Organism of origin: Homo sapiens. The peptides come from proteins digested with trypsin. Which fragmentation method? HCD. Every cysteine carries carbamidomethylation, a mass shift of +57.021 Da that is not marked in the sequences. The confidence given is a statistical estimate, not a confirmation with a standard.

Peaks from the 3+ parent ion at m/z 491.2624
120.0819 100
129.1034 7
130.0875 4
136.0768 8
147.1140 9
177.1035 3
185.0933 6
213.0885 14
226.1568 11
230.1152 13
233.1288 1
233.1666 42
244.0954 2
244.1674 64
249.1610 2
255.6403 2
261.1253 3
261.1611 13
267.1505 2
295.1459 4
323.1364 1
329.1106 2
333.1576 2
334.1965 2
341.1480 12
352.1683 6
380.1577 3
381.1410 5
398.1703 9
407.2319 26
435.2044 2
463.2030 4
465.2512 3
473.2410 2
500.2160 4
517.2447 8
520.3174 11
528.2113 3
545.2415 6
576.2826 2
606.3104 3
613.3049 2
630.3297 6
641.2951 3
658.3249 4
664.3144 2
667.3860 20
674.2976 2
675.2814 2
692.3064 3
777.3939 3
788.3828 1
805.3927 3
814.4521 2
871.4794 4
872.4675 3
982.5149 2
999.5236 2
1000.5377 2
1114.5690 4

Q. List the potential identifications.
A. {"FLPDQGFFLYPK": "secure, 99%"}

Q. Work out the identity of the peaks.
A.
147.1140	y1
244.1674	y2
407.2319	y3
520.3174	y4
667.3860	y5
334.1965	y5 2+
814.4521	y6
871.4794	y7
1114.5690	y9
606.3104	y10 2+
261.1611	b2
473.2410	b4
658.3249	b6
805.3927	b7
129.1034	y1-H2O
130.0875	y1-NH3
226.1568	y2-H2O
982.5149	y8-NH3
641.2951	b6-NH3
233.1666	a2
630.3297	a6
777.3939	a7
185.0933	int PD-CO
213.0885	int PD
233.1288	int YP-CO
244.0954	int DQ
261.1253	int YP
267.1505	int FF-CO
295.1459	int FF
333.1576	int QGF
341.1480	int PDQ
352.1683	int GFF
398.1703	int PDQG
465.2512	int GFFL
545.2415	int PDQGF
692.3064	int PDQGFF
120.0819	imm F
136.0768	imm Y

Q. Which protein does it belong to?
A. Growth/differentiation factor 3 (GDF3, Q9NR23), residues 85 to 96.

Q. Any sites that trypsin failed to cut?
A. Zero.